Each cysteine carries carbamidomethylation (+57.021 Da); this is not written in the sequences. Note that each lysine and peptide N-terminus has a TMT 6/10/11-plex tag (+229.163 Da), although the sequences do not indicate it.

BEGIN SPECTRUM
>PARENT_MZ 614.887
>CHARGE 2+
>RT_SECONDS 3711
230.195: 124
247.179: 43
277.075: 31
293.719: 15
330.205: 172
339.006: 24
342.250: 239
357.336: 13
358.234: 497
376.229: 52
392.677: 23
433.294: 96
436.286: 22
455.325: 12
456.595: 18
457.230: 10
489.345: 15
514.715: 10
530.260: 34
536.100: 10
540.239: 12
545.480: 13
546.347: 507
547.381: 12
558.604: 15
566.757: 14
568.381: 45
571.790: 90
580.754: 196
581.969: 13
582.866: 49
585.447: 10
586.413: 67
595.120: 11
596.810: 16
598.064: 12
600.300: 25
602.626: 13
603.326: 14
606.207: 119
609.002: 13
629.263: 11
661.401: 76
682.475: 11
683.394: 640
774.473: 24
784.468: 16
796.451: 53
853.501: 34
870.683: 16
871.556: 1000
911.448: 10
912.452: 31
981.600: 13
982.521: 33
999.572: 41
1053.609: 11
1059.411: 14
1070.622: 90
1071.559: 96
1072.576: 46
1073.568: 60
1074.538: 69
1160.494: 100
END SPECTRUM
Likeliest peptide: QPLDLGK
Assignment confidence: confident
Mods: only the fixed ones
Elemental formula: C50[13C]8H99N11[15N]2O15
Share of listed intensity explained: 48%
Bond coverage: 6 of 6
From protein: Regulator of G-protein signaling 14 (RGS14, O43566)
Protein positions: 423-429
Organism: Homo sapiens
Residues whose order the peaks leave open: none
Assigned peaks: b1 (358.234) | y2 (433.294) | y6++ (436.286) | b3 (568.381) | y4 (661.401) | b4 (683.394) | y5 (774.473) | b5 (796.451) | b6 (853.501) | y6 (871.556)

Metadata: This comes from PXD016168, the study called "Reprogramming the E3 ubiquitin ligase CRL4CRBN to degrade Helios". The biological material was derived from Homo sapiens. Protease used: trypsin. How were the spectra acquired? On Orbitrap Fusion Lumos, using CID.